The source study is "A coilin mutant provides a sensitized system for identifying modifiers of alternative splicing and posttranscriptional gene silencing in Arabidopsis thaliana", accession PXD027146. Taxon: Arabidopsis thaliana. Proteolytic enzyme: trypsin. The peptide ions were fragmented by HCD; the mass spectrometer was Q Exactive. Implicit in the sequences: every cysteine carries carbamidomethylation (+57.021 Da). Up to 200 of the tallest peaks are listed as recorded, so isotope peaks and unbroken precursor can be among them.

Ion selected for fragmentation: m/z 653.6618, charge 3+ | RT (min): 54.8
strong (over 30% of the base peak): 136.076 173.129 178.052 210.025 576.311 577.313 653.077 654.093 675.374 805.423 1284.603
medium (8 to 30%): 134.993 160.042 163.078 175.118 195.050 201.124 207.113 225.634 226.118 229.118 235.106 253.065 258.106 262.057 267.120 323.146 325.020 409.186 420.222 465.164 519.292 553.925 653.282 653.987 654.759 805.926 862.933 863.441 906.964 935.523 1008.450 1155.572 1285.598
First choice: FSDGFRFGLGAEVGVSTGR [90%]
Formula: C87H131N25O27; Calculated mass: 1957.9646 Da; Precursor error: -0.5 ppm; Matched intensity: 39%; Bonds covered: 8 of 18; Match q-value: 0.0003; Observed mass: 1957.964 Da; Order not shown by the fragments: F1-S2, G4-A11, S16-G18
Labelled peaks:
y6 576.311
y16++ 805.423
b12 1284.603
y6 iso1 577.313
y7 675.374
y17++ iso1 863.441
y4 420.222
y16++ iso1 805.926
y17++ 862.933
y5 519.292
b11 1155.572
b12 iso1 1285.598
a2 207.113
y1 175.118
b2 235.106
GAE internal 258.106